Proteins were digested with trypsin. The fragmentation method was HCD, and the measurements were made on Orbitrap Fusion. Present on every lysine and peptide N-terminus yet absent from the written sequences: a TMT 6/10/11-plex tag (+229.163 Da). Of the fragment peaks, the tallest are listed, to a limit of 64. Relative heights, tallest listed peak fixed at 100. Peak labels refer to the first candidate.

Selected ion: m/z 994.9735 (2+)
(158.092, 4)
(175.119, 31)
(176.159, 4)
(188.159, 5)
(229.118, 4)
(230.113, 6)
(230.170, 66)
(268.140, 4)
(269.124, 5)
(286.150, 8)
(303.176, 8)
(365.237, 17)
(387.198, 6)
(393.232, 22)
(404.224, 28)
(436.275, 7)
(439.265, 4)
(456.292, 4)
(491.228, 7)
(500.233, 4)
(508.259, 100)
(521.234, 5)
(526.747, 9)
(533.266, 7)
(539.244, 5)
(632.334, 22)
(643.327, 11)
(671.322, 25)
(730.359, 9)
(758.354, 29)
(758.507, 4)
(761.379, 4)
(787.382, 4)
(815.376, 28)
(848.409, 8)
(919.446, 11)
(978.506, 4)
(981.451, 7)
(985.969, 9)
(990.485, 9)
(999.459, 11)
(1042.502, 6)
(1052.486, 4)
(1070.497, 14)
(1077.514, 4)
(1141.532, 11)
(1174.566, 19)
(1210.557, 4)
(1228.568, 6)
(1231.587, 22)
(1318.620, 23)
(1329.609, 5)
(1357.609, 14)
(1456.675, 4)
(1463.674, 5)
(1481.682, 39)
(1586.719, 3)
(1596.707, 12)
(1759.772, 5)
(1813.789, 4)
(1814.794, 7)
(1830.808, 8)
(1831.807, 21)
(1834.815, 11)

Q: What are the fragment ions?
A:
  158.092 y1-NH3
  175.119 y1
  229.118 EV internal
  230.113 TQ internal
  230.170 cleaved tag
  286.150 y2-NH3
  303.176 y2
  365.237 a1
  387.198 y3-NH3
  393.232 b1
  404.224 y3
  508.259 b2
  533.266 y4
  632.334 y5
  643.327 a3
  671.322 b3
  730.359 a4
  758.354 b4
  761.379 y6
  787.382 a5
  815.376 b5
  848.409 y7
  919.446 y8
  981.451 b7-H2O
  985.969 parent-H2O++
  990.485 y9
  999.459 b7
  1042.502 a8
  1052.486 b8-H2O
  1070.497 b8
  1077.514 y10
  1141.532 b9
  1174.566 y11
  1210.557 b10-H2O
  1228.568 b10
  1231.587 y12
  1318.620 y13
  1329.609 a11
  1357.609 b11
  1456.675 b12
  1463.674 y14-H2O
  1481.682 y14
  1596.707 y15

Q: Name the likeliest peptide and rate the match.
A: YDYSGPSAASEVETQR (confidence 0.99)

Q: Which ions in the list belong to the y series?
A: y1, y2, y3, y4, y5, y6, y7, y8, y9, y10, y11, y12, y13, y14 and y15.

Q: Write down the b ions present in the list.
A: b1, b2, b3, b4, b5, b7, b8, b9, b10, b11 and b12.

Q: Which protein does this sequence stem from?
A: Zinc carboxypeptidase A 1 (Dmel\CG4408, Q9VCM8), residues 325 to 340; the same sequence is also encoded elsewhere (other genes: 2).